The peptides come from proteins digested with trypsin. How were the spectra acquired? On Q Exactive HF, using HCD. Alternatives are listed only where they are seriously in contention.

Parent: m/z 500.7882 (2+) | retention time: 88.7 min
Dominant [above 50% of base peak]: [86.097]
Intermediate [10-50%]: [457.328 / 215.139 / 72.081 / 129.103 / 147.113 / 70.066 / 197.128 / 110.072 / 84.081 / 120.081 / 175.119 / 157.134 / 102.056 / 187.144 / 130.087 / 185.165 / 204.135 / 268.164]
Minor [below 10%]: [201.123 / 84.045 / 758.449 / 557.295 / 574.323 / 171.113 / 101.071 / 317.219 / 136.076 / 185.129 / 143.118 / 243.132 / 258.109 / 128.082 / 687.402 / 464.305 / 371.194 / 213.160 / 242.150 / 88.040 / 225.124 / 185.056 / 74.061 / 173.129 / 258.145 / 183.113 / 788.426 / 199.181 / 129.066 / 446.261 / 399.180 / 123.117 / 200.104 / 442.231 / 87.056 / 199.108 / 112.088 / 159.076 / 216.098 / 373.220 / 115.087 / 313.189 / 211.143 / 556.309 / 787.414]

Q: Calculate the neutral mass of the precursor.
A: It is 999.562 Da, since (m/z − 1.00728) × 2 gives that value.

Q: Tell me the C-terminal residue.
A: Lysine (K).

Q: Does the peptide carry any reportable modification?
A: Negative.

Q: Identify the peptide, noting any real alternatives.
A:
* ELALQELGK 99%

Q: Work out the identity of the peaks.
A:
y1 147.11
y2 204.14
y3 317.22
y4 446.26
y5 574.32
y6 687.40
y7 758.45
b2 243.13
y1-H2O 129.10
y1-NH3 130.09
y5-H2O 556.31
y5-NH3 557.30
b2-H2O 225.12
a1 102.06
a2 215.14
internal ALQ 313.19
internal LQE 371.19
internal ALQE 442.23
immonium E-H2O 84.05
immonium K-NH3 84.08
immonium L/I 86.10
immonium Q 101.07

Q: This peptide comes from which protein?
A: Alpha-(1,3)-fucosyltransferase fut-3 (fut-3, G5EFP5, Caenorhabditis elegans), residues 215 to 223.